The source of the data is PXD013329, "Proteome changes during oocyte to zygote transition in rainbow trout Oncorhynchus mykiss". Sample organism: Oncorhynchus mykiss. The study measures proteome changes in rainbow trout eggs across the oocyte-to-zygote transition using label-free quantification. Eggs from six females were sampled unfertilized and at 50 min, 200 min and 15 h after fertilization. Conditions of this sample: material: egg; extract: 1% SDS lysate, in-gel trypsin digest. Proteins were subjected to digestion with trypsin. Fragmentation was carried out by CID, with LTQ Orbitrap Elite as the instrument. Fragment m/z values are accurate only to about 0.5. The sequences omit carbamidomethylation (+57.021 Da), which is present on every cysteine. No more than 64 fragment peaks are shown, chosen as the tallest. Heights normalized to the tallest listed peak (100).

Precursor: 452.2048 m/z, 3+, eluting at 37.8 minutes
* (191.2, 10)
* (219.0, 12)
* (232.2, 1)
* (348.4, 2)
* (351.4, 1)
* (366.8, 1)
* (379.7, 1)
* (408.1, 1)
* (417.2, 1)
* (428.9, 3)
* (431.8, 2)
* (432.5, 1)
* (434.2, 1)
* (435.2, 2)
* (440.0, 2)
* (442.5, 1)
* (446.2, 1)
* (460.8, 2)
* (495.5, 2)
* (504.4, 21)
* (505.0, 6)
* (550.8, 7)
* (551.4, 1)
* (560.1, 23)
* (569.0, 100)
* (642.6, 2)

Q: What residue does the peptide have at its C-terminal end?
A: The residue is arginine (R).

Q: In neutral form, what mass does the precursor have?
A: The value is 1353.593 Da, the product of (m/z − 1.00728) and 3.

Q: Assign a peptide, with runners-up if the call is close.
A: AFESSTFTHDGR
Match confidence: confident

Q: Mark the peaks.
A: 569.0 is y10++; 642.6 is y11++; 428.9 is y11+++; 219.0 is b2; 348.4 is b3; 191.2 is a2; 504.4 is y9++ or b5-H2O; 560.1 is y10-H2O++ or y10-NH3++